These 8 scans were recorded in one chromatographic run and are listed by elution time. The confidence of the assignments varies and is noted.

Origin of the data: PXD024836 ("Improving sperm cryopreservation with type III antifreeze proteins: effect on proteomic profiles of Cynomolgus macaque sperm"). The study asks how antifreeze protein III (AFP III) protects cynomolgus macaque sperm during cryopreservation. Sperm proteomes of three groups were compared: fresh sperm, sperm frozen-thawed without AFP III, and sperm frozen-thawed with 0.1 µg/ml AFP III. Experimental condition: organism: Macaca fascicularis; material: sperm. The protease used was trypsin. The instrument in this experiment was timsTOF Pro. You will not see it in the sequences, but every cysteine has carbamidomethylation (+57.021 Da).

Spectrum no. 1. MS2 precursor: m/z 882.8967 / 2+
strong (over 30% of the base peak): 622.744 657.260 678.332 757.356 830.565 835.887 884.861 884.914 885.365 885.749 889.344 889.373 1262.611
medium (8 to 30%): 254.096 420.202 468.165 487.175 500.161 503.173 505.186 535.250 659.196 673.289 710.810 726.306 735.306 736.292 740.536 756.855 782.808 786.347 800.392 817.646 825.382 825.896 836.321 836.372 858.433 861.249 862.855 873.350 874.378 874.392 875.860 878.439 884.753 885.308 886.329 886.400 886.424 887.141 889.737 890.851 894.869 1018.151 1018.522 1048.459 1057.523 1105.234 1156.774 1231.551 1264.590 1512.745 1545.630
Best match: no confident match

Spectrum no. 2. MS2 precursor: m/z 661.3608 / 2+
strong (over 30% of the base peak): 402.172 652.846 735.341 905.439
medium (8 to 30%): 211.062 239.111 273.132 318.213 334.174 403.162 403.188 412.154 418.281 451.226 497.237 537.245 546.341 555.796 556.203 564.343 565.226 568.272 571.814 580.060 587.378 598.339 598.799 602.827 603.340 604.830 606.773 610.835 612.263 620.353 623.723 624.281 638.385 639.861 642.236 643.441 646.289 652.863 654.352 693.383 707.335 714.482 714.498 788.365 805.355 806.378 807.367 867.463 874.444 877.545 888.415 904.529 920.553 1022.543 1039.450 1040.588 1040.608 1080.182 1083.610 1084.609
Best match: THYYAVAVVK(+43.01)K
Est. probability: 0.65
Next best: THYYAVAVVKK(+43.01), 0.25
Peak assignments, taking the likeliest candidate: {"y_2+": 318.213, "y_5+": 587.378, "y_8+": 920.553, "y_9+": 1083.610, "y_10++": 610.835, "b_2+": 239.111, "b_3+": 402.172, "b_4+": 565.226, "b_6+": 735.341, "b_7+": 806.378, "b_8+": 905.439, "b_7-H2O+": 788.365, "parent-NH3++": 652.846, "int. YAV": 334.174, "int. YYAV": 497.237, "y_9+ M+1": 1084.609}

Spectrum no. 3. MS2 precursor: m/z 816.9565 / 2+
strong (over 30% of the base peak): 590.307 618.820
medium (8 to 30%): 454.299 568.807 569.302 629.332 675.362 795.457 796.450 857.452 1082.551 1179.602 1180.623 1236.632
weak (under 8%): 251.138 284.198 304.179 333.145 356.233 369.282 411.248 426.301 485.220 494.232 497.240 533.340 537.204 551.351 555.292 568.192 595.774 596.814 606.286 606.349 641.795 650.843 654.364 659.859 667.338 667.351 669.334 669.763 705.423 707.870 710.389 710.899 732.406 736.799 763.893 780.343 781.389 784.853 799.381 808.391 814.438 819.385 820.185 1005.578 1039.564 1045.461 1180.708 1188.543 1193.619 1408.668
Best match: AVLLGPPGAGK(+43.01)GTQAPR
Est. probability: 0.35
Peak assignments: {"y_6+": 629.332, "y_8+": 857.452, "y_11+": 1082.551, "y_12+": 1179.602, "y_12++": 590.307, "y_13+": 1236.632, "y_13++": 618.820, "y_14++": 675.362, "b_3+": 284.198, "b_5+": 454.299, "b_6+": 551.351, "b_8+": 705.423, "b_6-H2O+": 533.340, "a_5+": 426.301}

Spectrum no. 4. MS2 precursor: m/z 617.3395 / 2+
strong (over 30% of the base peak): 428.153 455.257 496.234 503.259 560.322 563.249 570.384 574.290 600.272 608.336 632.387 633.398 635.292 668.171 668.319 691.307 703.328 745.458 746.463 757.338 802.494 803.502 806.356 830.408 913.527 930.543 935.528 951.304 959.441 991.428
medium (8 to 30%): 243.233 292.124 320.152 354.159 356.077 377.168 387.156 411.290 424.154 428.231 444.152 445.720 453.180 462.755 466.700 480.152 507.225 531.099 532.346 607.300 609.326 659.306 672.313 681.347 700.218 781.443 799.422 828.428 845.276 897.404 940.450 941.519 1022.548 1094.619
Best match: GT(-18.01)YQGLTATVLK
Est. probability: 0.40
Peak assignments: {"y_6+": 632.387, "y_8+": 802.494, "b_7+": 703.328, "y_9-NH3+": 913.527, "b_8-NH3+": 757.338, "parent-H2O++": 608.336, "y_8+ M+1": 803.502}

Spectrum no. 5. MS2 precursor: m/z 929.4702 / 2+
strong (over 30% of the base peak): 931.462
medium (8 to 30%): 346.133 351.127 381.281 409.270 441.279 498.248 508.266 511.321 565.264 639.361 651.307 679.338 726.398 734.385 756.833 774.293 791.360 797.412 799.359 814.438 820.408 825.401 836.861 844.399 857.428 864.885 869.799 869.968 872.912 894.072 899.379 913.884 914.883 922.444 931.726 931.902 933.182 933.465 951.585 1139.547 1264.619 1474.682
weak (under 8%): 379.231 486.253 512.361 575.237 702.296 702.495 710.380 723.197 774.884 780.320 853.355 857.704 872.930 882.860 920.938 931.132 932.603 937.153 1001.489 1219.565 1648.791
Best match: LPVVTESSTSPYVTSYK
Est. probability: 0.85
Molecular formula: C84H132N18O29
Peak assignments: {"y_4+": 498.248, "y_7+": 857.428, "y_11+": 1219.565, "y_16++": 872.930, "b_4+": 409.270, "b_6+": 639.361, "b_7+": 726.398, "b_10+": 1001.489, "a_4+": 381.281}

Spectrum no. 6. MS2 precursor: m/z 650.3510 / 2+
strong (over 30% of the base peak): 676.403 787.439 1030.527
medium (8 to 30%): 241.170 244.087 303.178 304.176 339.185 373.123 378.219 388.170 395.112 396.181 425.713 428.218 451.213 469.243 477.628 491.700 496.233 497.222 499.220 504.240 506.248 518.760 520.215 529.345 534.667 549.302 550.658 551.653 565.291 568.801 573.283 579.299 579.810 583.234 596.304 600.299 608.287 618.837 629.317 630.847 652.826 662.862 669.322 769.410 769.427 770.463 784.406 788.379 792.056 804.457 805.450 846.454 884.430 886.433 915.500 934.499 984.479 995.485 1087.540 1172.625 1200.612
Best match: GIVN(-17.03)EQFLLQR
Est. probability: 0.55
Next best: GIVNEQ(-17.03)FLLQR, 0.20
Peak assignments, taking the likeliest candidate: {"y_2+": 303.178, "y_4+": 529.345, "y_5+": 676.403, "y_6+": 804.457, "y_8+": 1030.527, "y_9++": 565.291, "b_5+": 496.233, "b_8+": 884.430, "y_6-NH3+": 787.439, "y_7-H2O+": 915.500}

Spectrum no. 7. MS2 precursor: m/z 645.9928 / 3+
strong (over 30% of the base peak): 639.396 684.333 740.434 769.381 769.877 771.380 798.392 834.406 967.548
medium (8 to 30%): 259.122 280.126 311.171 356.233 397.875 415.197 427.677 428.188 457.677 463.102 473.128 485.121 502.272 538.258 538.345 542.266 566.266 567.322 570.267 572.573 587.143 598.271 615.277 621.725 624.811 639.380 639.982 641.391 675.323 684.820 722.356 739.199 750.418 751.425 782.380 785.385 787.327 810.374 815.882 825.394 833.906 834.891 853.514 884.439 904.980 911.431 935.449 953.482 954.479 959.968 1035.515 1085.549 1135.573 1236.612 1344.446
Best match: GIVEGLMTTVHSYTATQK
Est. probability: 0.90
Molecular formula: C84H138N22O28S
Peak assignments: {"y_7+": 798.392, "y_8+": 935.449, "y_10+": 1135.573, "y_11+": 1236.612, "y_12++": 684.333, "y_14++": 769.381, "y_15++": 833.906, "y_12-H2O++": 675.323, "y_15-NH3++": 825.394, "b_9-H2O+": 884.439, "y_14++ M+1": 769.877, "y_15++ M+1": 834.406}

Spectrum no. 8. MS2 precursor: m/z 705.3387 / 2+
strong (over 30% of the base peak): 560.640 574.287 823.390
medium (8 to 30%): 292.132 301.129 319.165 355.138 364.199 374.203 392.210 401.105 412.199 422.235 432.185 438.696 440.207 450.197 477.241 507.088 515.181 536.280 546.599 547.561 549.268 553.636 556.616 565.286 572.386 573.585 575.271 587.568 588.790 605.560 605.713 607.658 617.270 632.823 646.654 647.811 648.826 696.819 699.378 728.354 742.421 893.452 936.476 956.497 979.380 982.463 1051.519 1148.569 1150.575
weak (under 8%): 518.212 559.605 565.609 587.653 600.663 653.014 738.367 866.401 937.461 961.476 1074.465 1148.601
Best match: DFPNLPYLMDGK
Est. probability: 0.80
Peak assignments: {"y_4+": 450.197, "y_7+": 823.390, "y_7++": 412.199, "y_8+": 936.476, "y_10++": 574.287, "y_4-H2O+": 432.185, "y_10-H2O++": 565.286, "parent-NH3++": 696.819, "int. LPY": 374.203, "int. PNLP": 422.235}